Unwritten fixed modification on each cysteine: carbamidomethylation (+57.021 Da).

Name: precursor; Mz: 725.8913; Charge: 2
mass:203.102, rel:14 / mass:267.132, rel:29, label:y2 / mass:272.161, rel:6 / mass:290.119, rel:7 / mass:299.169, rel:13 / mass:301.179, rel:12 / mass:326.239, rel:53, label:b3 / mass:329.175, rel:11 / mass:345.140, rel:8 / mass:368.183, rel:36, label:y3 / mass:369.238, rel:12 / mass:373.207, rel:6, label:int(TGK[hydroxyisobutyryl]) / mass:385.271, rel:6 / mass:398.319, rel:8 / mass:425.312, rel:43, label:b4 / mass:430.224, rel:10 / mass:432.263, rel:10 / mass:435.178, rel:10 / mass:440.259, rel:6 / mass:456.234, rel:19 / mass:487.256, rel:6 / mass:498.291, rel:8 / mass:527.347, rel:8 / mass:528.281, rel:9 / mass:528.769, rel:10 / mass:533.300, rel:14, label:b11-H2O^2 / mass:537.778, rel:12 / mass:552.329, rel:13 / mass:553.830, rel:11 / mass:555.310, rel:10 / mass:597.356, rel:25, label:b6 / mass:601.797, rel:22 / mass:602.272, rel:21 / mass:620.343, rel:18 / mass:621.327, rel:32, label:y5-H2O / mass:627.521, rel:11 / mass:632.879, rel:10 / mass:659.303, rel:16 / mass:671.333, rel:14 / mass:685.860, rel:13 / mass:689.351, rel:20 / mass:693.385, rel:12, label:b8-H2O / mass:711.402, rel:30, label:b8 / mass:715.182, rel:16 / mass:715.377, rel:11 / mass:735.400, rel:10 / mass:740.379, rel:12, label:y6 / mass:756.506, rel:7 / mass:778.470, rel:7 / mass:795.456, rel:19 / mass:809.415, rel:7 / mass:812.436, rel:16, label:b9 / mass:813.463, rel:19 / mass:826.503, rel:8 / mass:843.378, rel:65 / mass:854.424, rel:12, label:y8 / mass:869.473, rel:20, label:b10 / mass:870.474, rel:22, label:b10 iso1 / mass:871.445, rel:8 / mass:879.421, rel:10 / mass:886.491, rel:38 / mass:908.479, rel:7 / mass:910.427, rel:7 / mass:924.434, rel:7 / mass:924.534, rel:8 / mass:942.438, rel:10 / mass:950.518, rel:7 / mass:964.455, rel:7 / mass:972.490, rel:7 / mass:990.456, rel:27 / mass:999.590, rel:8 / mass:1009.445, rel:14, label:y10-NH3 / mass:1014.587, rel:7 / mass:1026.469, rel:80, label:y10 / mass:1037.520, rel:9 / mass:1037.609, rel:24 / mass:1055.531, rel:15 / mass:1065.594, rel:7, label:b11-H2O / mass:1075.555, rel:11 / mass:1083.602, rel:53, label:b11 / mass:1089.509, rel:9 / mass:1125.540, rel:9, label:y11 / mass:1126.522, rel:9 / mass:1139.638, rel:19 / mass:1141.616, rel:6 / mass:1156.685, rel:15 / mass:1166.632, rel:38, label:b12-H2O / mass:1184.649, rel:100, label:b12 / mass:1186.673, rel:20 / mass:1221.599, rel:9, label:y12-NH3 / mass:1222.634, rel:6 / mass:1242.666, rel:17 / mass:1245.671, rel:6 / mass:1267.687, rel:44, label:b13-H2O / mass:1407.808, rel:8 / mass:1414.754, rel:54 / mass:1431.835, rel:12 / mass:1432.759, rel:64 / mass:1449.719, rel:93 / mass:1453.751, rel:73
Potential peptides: {"LVLVGDGGTGK[hydroxyisobutyryl]TTF": 0.90}
Modified residues: hydroxyisobutyrylation on K11
Calculated monoisotopic mass: 1449.7715 Da
Bond coverage: 8 of 13
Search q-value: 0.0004
From protein: GTP-binding nuclear protein Ran (Ran, P62827)
Specificity: one end was not made by the enzyme
Order not shown by the fragments: L1-L3, G5-D6, T13-F14

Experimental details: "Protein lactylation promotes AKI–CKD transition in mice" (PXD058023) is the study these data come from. In terms of species, the sample is from Mus musculus. Recorded for this sample: material: kidney. Cleavage enzyme: trypsin. Instrument = timsTOF Pro. These are deconvoluted peaks, so an ion of higher charge, the precursor included, can appear at its 1+ m/z.